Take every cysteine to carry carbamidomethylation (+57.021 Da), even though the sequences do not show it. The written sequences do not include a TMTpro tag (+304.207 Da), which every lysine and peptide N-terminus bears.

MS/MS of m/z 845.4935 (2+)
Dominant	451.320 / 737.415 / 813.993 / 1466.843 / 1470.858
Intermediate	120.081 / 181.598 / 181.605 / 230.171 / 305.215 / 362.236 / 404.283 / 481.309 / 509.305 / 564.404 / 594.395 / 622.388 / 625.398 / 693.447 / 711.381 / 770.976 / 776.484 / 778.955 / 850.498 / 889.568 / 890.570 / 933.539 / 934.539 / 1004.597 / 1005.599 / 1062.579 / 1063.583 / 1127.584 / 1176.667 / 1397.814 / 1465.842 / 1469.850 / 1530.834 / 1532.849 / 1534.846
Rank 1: GFIDLM(+15.99)ELK - 0.90; GFLDIM(+15.99)EIK - 0.05
Mods: oxidation on M6 | Monoisotopic mass: 1688.9668 Da | Share of listed intensity explained: 39% | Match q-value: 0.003 | Observed mass: 1688.972 Da | Cleavage: one end was not made by the enzyme | Stretches of unproven order: none
Annotated peaks for the leading candidate: immonium F 120.08, whole tag 305.22, b1 362.24, y1 451.32, a2 481.31, b2 509.31, y2 564.40, a3 594.40, b3 622.39, y3 693.45, b4 737.42, y4-CH4SO 776.48, b5 850.50, y5-CH4SO 889.57, b6-CH4SO 933.54, b6-CH4SO isotope 934.54, y6-CH4SO 1004.60, b7-CH4SO 1062.58

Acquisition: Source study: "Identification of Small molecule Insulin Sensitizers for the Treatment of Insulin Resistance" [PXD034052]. The sample analysed here came from Mus musculus. Recorded for this sample: multiplex: pooled TMTpro-16plex channels of mixed experimental conditions. Digested with trypsin. Fragment spectra were generated by HCD and measured on Orbitrap Eclipse.